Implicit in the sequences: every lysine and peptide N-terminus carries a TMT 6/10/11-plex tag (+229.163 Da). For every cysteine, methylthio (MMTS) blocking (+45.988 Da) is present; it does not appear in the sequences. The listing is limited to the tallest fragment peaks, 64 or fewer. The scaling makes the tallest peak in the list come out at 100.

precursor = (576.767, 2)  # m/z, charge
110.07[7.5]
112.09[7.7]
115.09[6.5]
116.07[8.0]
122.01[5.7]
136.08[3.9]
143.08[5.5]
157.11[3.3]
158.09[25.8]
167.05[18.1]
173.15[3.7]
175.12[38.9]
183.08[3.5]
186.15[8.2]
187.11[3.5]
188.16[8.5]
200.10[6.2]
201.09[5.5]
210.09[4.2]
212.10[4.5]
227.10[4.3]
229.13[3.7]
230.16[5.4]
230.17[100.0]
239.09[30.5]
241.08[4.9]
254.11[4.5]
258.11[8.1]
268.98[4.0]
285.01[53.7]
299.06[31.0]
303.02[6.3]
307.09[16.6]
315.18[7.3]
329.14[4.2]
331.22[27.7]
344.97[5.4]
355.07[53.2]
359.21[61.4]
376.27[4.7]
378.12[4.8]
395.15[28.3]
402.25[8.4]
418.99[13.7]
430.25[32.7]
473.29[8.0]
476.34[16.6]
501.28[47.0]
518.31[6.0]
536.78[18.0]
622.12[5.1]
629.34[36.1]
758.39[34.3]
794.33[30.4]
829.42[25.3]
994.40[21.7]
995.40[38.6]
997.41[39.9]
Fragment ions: 112.09: imm R-NH3, 115.09: internal-AA-CO, 143.08: internal-AA, 157.11: y1-H2O, 158.09: y1-NH3, 175.12: y1, 183.08: internal-EA-H2O, 200.10: internal-AQ, 201.09: internal-EA, 230.17: tag ion, 258.11: internal-QE, 307.09: y2-NH3, 329.14: internal-AQE, 331.22: a1, 359.21: b1, 378.12: y3-NH3, 395.15: y3, 402.25: a2, 430.25: b2, 473.29: a3, 501.28: b3, 629.34: b4, 758.39: b5, 794.33: y7, 829.42: b6
Peptide call: EAAQEACR (very strong, 99%)
Mods: only the fixed ones | Theoretical neutral mass: 1151.5266 Da | Intensity explained: 56% | Backbone bonds with an ion: 7 of 7 | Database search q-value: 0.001 | Residues the ladder does not order: none

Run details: Species listed for the study: Mus musculus and Rattus norvegicus. Protein digestion was performed with trypsin. The instrument in this experiment was Q Exactive HF.